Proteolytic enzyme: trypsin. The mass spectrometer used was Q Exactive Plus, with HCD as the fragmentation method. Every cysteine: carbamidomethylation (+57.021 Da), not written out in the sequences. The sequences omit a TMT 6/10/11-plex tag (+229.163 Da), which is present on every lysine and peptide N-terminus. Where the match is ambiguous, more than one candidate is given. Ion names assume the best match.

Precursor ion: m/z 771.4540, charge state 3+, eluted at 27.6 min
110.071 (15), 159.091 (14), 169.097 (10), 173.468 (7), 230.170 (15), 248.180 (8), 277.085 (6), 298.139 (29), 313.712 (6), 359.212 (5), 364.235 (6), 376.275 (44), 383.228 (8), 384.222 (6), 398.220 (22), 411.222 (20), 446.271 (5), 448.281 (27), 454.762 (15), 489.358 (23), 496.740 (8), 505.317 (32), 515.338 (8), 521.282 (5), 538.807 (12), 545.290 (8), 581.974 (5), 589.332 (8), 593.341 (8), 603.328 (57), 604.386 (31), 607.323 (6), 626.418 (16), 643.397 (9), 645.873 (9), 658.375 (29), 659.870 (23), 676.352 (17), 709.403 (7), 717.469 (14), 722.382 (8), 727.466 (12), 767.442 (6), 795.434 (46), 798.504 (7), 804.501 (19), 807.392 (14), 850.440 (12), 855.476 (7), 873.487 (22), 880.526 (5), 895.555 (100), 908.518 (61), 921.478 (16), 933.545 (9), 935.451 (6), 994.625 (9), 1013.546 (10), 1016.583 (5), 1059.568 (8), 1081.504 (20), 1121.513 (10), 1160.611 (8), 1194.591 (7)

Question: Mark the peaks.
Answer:
376.275,y1 +K
489.358,y2 +I
626.418,y3 +H
313.712,y3^2+
727.466,y4 +T
364.235,y4^2+
798.504,y5 +A
895.555,y6 +P
448.281,y6^2+
994.625,y7 +V
359.212,b1 +E
545.290,b2 +W
658.375,b3 +L
795.434,b4 +H
398.220,b4^2+
908.518,b5 +L
454.762,b5^2+
538.807,b7^2+ +PA
603.328,b8^2+ +E
659.870,b9^2+ +I
709.403,b10^2+ +V
767.442,a4
880.526,a5
169.097,PA internal
298.139,PAE internal
411.222,LPAE internal
110.071,immonium H
159.091,immonium W
230.170,cleaved tag

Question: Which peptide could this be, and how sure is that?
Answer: EWLHLPAEIVPATHIK (0.99)

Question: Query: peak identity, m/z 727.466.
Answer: The peak at m/z 727.466 belongs to y4, i.e. the last 4 residues (THIK), charge 1+.

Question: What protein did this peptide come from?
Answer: 40S ribosomal protein s10-like protein (CTHT_0002610, G0RZD8, Chaetomium thermophilum), residues 76 to 91.

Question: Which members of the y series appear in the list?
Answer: y1, y2, y3, y4, y5, y6 and y7.

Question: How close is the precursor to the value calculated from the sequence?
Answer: The error is -2.4 ppm relative to the theoretical m/z of 771.4559.